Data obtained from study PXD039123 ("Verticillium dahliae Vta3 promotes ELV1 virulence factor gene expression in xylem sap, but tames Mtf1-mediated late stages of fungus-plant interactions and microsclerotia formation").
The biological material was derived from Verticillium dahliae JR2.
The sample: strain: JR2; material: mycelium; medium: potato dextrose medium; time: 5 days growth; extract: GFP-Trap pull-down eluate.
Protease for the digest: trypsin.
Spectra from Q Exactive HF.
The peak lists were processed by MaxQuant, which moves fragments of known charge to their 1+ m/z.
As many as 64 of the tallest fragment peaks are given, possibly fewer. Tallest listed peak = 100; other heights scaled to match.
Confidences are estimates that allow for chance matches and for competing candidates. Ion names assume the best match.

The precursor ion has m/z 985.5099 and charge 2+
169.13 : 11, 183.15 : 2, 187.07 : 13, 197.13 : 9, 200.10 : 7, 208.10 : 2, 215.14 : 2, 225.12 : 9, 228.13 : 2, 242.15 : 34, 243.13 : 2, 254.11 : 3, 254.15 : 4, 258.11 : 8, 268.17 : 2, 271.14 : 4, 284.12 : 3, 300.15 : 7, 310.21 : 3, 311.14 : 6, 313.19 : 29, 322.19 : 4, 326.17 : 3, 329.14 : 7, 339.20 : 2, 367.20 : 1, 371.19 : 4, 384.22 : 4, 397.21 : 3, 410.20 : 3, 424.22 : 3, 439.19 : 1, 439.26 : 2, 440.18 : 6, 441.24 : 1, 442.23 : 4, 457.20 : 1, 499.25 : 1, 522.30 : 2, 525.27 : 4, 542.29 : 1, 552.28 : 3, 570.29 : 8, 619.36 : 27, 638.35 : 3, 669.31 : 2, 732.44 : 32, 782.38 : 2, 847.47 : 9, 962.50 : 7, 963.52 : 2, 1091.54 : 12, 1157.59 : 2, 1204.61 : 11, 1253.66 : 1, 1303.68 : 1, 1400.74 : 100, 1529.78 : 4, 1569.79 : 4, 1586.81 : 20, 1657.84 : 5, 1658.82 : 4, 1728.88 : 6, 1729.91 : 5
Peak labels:
169.13	internal-PV-CO
187.07	internal-GE
197.13	internal-PV
200.10	internal-QA
215.14	internal-LE-CO
225.12	b2-NH3
242.15	b2
243.13	internal-LE
258.11	internal-AGE
271.14	internal-QAA
284.12	internal-GEP
310.21	internal-PVL
313.19	b3
322.19	y2
326.17	internal-EPV
329.14	internal-AAGE
367.20	b4-NH3
384.22	b4
424.22	b5-NH3
439.26	internal-EPVL
441.24	b5
522.30	y4
542.29	a6
552.28	b6-H2O
570.29	b6
619.36	y5
669.31	internal-PVLEDD
732.44	y6
847.47	y7
962.50	y8
1091.54	y9
1204.61	y10
1303.68	y11
1400.74	y12
1529.78	y13
1586.81	y14
1657.84	y15
1728.88	y16
Potential peptides: {"LQAAGEPVLEDDLPSLRF": 0.90}
Modified residues: none
Chemical formula: C88H140N22O29
Share of listed intensity explained: 83%
Bonds covered: 14 of 17
Residues whose order the peaks leave open: L1-Q2, S15-L16, R17-F18